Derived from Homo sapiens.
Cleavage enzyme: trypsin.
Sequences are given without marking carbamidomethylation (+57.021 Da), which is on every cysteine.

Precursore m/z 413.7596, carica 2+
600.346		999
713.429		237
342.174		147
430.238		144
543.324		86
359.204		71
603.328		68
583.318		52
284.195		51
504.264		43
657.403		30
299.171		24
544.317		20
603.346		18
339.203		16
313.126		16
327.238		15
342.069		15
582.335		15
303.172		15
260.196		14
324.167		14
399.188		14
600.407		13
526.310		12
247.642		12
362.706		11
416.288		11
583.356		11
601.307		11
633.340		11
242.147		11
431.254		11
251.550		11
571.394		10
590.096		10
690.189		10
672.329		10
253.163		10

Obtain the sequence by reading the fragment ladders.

The precursor m/z of 413.7596 at charge 2+ translates to a neutral mass of 825.505 Da.

y ladder from the C-terminus, baseline water + proton = 19.018:
y 359.204: +340.186 = a stretch of undetermined residues
y 430.238: +71.034 = A
y 543.324: +113.086 = L/I
y 600.346: +57.022 = G
y 713.429: +113.083 = L/I
Last y ion to whole peptide (MH+): 113.08 = L/I

Combined: LLGLA(340.186 Da). These steps give only the mass of each gap. L stands for leucine or isoleucine, which have the same mass.

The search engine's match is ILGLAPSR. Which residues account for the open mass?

PSR accounts for the 340.186 gap (calc. 340.186).
Calculated mass 825.507 Da; observed 825.505 Da.

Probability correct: 0.99
Peak labels:
int(GLA)	242.147
b3+	284.195
int(GLAP)	339.203
y3-NH3+	342.174
y3+	359.204
y4+	430.238
y5+	543.324
y6-H2O+	582.335
y6-NH3+	583.318
y6+	600.346
y7+	713.429